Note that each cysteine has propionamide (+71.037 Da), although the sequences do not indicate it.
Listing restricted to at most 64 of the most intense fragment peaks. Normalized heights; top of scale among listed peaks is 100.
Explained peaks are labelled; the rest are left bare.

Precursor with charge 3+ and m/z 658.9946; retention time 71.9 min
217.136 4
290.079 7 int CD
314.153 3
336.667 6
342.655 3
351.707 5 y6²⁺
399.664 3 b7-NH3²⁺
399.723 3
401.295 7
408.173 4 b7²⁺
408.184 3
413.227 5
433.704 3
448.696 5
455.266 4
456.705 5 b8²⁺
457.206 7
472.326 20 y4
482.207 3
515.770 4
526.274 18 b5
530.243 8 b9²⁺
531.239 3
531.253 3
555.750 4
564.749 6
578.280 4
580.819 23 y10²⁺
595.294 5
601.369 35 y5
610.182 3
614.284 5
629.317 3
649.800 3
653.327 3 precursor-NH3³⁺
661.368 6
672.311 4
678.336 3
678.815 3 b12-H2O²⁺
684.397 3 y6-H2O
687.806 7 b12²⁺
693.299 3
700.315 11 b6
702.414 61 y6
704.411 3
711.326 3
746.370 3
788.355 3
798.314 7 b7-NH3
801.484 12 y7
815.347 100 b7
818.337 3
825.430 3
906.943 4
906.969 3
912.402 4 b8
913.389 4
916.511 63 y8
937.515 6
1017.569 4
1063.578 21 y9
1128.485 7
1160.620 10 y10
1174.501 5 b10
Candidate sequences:
1. RPSANCDPFS[Formyl]VTEALIR - 90%
Mods: formylation on S10
Calculated mass: 1973.9629 Da
Share of listed intensity explained: 73%
Cleavages seen: 9 of 16
From protein: Glutamine synthetase (GLUL, P15104)
Residues: 341-357
Observed mass: 1973.962 Da
Order not shown by the fragments: R1-N5, A14-R17

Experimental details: The sample is from Homo sapiens. Sample details: material: cerebral cortex; clinical group: Alzheimer disease; extract: sarkosyl-insoluble fraction. Digestion: trypsin. Instrument used: timsTOF Pro.